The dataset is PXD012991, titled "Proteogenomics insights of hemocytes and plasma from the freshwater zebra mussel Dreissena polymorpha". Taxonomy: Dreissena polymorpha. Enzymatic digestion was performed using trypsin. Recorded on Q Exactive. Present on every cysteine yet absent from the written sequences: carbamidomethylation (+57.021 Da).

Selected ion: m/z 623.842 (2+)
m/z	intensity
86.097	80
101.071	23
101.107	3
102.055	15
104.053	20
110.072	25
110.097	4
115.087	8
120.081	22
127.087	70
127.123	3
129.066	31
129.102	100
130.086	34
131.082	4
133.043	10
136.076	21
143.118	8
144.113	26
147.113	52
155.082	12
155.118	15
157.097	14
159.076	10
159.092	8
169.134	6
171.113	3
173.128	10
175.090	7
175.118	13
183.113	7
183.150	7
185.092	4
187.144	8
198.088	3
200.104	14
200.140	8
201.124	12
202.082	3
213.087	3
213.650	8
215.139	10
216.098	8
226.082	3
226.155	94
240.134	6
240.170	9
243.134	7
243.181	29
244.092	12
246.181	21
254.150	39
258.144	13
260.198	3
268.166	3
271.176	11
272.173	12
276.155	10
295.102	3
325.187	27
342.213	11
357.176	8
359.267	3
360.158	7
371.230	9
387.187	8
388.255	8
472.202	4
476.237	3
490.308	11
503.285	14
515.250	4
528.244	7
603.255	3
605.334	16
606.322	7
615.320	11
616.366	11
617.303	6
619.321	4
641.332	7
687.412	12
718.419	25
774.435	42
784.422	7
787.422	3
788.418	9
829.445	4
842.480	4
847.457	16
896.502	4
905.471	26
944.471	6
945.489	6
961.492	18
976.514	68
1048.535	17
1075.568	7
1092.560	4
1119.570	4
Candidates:
1) K[Carbamyl]VAMSALDQLK	90%
Molecular formula: C53H95N15O17S
Calculated mass: 1245.6751 Da
Explained intensity: 44%
Protein: Transaldolase (DPMN_053772, A0A9D4HP54)
Species: Dreissena polymorpha
Residues whose order the peaks leave open: K1-V2, S5-A6
Matched peaks:
- Imm-L/I, 86.097
- Imm-Q, 101.071
- Imm-K, 101.107
- Imm-M, 104.053
- y1-H2O, 129.102
- y1-NH3, 130.086
- a1, 144.113
- y1, 147.113
- a2, 243.181
- b2-NH3, 254.150
- y2, 260.198
- b2, 271.176
- b3-NH3, 325.187
- b3, 342.213
- int LDQ, 357.176
- y3-NH3, 371.230
- int SALD, 387.187
- y3, 388.255
- y4, 503.285
- y5, 616.366
- y7, 774.435
- y8, 905.471
- y9, 976.514